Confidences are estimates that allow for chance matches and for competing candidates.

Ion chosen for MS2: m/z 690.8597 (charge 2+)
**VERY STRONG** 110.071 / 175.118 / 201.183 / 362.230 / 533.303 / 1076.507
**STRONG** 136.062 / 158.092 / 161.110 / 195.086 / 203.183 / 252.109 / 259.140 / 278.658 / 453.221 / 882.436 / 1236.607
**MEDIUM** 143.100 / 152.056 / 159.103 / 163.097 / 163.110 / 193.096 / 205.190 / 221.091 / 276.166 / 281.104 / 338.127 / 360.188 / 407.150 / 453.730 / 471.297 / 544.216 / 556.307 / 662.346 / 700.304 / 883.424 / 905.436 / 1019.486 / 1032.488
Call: [+304.2054]-GHGYEGVTTR (prob. 0.99)
Modifications: an iTRAQ 8-plex tag on the N-terminus
Chemical formula: C52[13C]7H93N18[15N]O19
Theoretical neutral mass: 1379.7100 Da
Backbone bonds with an ion: 8 of 9
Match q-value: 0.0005
Organism: Phaeodactylum tricornutum
Observed mass: 1379.705 Da
Residues whose order the peaks leave open: V7-T8
Fragment ions: 110.071 [imm H], 158.092 [y1-NH3], 175.118 [y1], 193.096 [GY-CO internal], 195.086 [HG internal], 221.091 [GY internal], 259.140 [y2-NH3], 276.166 [y2], 360.188 [y3-NH3], 362.230 [b1], 453.221 [b6++], 471.297 [a2], 533.303 [y5], 556.307 [b3], 662.346 [y6], 882.436 [y8], 905.436 [b6], 1019.486 [y9]

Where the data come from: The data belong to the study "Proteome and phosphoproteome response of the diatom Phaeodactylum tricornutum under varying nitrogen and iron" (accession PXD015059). The biological source of the sample is Phaeodactylum tricornutum. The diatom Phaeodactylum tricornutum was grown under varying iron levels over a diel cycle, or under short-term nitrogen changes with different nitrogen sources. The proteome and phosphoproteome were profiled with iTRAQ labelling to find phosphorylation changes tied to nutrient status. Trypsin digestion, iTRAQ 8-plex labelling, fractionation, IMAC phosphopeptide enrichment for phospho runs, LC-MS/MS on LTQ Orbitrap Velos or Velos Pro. Sample conditions: material: cells. Cleaved with trypsin. Measured on LTQ Orbitrap Velos.